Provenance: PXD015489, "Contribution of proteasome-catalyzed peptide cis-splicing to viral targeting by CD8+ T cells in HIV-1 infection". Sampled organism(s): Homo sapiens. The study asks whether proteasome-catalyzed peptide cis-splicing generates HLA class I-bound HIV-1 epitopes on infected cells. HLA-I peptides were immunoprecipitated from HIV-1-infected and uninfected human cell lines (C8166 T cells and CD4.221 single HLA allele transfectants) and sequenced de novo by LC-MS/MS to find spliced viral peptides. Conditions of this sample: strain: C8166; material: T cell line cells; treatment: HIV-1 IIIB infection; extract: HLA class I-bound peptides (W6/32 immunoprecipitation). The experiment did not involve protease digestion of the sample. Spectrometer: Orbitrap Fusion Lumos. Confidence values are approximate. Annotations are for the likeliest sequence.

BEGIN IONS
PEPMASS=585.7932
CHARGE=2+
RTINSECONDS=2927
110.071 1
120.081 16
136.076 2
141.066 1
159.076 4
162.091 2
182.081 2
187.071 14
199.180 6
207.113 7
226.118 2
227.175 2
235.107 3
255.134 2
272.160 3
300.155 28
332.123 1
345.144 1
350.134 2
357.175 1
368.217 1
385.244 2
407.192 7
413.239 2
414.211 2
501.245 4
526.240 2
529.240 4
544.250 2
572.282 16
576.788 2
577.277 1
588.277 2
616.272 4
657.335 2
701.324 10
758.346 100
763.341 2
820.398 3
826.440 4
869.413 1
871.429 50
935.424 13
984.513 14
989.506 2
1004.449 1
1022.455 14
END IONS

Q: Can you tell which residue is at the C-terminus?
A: Y (tyrosine).

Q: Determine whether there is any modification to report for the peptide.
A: No, none.

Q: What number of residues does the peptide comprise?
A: Residue count: 10.

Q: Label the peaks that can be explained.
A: y6 at 758.346; y7 at 871.429; b3 at 300.155; y4 at 572.282; b2 at 187.071; y8 at 984.513; y5 at 701.324; int(LL-CO) at 199.180; b8 at 826.440; a2 at 159.076; y3 at 501.245; a3 at 272.160; int(LL) at 227.175; imm. Y at 136.076; a4 at 385.244; b9 at 989.506; int(GEAR) at 414.211; y1 at 182.081; b4 at 413.239; prec-H2O++ at 576.788; prec-NH3++ at 577.277; y2 at 345.144

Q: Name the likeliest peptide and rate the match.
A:
1) GELLGEARYY, almost certain
Likely co-fragmented peptide: FSDYLHPQY (2+, m/z 585.27): b2 at 235.107; b3 at 350.134; y3 at 407.192; y4 at 544.250; y5 at 657.335; b6 at 763.341; y6 at 820.398; y7 at 935.424; y8 at 1022.455